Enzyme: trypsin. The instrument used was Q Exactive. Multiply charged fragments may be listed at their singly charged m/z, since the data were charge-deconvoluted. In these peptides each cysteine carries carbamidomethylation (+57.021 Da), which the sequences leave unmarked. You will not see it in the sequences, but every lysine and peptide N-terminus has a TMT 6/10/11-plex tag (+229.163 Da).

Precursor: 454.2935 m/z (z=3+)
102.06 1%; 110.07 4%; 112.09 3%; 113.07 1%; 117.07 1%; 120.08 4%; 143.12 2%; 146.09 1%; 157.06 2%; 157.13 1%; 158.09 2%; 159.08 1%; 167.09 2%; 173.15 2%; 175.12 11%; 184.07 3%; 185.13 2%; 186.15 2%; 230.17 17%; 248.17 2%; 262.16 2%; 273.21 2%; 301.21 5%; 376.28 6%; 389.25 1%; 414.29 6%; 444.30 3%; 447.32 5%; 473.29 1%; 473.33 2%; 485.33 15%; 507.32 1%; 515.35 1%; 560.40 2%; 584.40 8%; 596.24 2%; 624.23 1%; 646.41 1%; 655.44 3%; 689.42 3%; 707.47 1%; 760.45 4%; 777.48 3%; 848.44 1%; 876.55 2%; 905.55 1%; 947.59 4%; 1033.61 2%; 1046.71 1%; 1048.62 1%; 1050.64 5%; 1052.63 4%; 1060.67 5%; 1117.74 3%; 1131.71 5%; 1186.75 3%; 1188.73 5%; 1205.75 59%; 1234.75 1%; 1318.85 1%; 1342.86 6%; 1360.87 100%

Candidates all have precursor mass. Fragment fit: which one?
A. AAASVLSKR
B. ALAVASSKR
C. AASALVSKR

B; ALAVASSKR. Matched ions (b and y): 4 for A, 12 for B and 4 for C.

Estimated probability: 99%
Ion assignments: 112.09 imm R-NH3, 158.09 y1-NH3, 175.12 y1, 230.17 cleaved tag, 273.21 a1, 301.21 b1, 389.25 y5^2+, 414.29 b2, 485.33 b3, 515.35 y2-NH3, 584.40 b4, 655.44 b5, 689.42 y4-NH3, 760.45 y5-NH3, 777.48 y5, 876.55 y6, 947.59 y7, 1060.67 y8, 1186.75 b8, 1360.87 precursor